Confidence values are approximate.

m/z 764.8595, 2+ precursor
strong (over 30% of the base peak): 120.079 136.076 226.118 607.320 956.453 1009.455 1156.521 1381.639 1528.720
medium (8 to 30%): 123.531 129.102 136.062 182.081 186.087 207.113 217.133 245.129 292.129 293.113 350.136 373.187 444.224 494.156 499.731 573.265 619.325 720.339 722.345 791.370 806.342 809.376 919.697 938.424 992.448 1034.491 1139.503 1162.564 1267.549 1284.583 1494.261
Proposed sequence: FPQFAEKGEQGQY
Estimated probability: 0.99
Chemical formula: C70H97N17O22
Calculated mass: 1527.6994 Da
Precursor error: +3.3 ppm
Share of listed intensity explained: 62%
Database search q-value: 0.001
Taxon: Homo sapiens
Precursor neutral mass: 1527.704 Da
Order not shown by the fragments: K7-E9, G11-Q12
Identified fragments:
ion	m/z
imm. F	120.079
imm. Y	136.076
y1	182.081
internal QG	186.087
a2	217.133
internal PQ	226.118
b2	245.129
y2-H2O	292.129
y2-NH3	293.113
y3-NH3	350.136
b3	373.187
b8-H2O++	444.224
b10-NH3++	573.265
b6	720.339
y7-H2O	791.370
y7	809.376
y8	938.424
y9-NH3	992.448
y9	1009.455
b9	1034.491
y10-NH3	1139.503
y10	1156.521
b10	1162.564
y11-NH3	1267.549
y11	1284.583
y12	1381.639

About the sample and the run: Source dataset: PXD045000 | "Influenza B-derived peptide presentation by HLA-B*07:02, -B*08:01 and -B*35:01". Sample origin: Homo sapiens. Experimental condition: strain: C1R.B*35:01; material: B-lymphoblastoid cells; genotype: transfected with HLA-B*35:01; treatment: uninfected; extract: HLA class I peptides immunopurified with W6/32 antibody; fraction: pool 6. Sample preparation did not include digestion with a protease. Instrument: Q Exactive.